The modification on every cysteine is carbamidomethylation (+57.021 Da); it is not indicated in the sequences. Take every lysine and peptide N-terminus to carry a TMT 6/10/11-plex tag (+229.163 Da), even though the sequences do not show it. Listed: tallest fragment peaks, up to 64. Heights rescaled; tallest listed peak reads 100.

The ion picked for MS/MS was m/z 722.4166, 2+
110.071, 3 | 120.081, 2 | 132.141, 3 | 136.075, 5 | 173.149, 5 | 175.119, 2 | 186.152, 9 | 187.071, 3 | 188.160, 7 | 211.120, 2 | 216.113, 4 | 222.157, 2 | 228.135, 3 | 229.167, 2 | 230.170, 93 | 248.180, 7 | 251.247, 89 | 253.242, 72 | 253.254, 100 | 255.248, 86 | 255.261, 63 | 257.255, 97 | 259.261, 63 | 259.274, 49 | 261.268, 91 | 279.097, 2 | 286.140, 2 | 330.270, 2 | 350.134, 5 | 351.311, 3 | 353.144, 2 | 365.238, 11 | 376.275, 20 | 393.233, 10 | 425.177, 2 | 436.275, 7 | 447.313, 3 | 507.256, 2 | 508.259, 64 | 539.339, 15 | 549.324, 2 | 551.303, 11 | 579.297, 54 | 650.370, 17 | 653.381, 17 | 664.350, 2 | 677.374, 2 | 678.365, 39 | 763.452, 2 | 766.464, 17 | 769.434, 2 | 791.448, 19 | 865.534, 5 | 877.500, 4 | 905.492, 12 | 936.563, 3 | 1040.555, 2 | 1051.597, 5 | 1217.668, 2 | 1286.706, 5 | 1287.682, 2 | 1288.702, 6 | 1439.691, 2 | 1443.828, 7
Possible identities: {"YDAVLNYK": "very strong"}
Modified residues: only the fixed ones
Formula: C62[13C]8H108N12[15N]2O18
Calculated mass: 1442.8175 Da
Bond coverage: 7 of 7
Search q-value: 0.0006
Measured neutral mass: 1442.819 Da
Marked peaks:
110.071, 3 unassigned | 120.081, 2 unassigned | 132.141, 3 unassigned | 136.075, 5 immonium Y | 173.149, 5 unassigned | 175.119, 2 unassigned | 186.152, 9 unassigned | 187.071, 3 unassigned | 188.160, 7 unassigned | 211.120, 2 unassigned | 216.113, 4 unassigned | 222.157, 2 unassigned | 228.135, 3 unassigned | 229.167, 2 unassigned | 230.170, 93 whole tag | 248.180, 7 unassigned | 251.247, 89 unassigned | 253.242, 72 unassigned | 253.254, 100 unassigned | 255.248, 86 unassigned | 255.261, 63 unassigned | 257.255, 97 unassigned | 259.261, 63 unassigned | 259.274, 49 unassigned | 261.268, 91 unassigned | 279.097, 2 unassigned | 286.140, 2 internal DAV | 330.270, 2 unassigned | 350.134, 5 unassigned | 351.311, 3 unassigned | 353.144, 2 unassigned | 365.238, 11 a1 | 376.275, 20 y1 | 393.233, 10 b1 | 425.177, 2 unassigned | 436.275, 7 unassigned | 447.313, 3 unassigned | 507.256, 2 unassigned | 508.259, 64 b2 | 539.339, 15 y2 | 549.324, 2 unassigned | 551.303, 11 a3 | 579.297, 54 b3 | 650.370, 17 a4 | 653.381, 17 y3 | 664.350, 2 unassigned | 677.374, 2 unassigned | 678.365, 39 b4 | 763.452, 2 a5 | 766.464, 17 y4 | 769.434, 2 unassigned | 791.448, 19 b5 | 865.534, 5 y5 | 877.500, 4 a6 | 905.492, 12 b6 | 936.563, 3 y6 | 1040.555, 2 unassigned | 1051.597, 5 y7 | 1217.668, 2 unassigned | 1286.706, 5 unassigned | 1287.682, 2 unassigned | 1288.702, 6 unassigned | 1439.691, 2 unassigned | 1443.828, 7 prec

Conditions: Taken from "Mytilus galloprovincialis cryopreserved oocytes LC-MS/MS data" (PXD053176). The sample analysed here came from Mytilus galloprovincialis. Sample conditions: material: oocytes; multiplexed conditions: seawater control, DMSO 1.5 M, ethylene glycol 1.5 M, each cryoprotectant with flash freezing or monitored slow freezing; fraction: 5. Protease: trypsin. The mass spectrometer used for acquisition was LTQ Orbitrap Elite.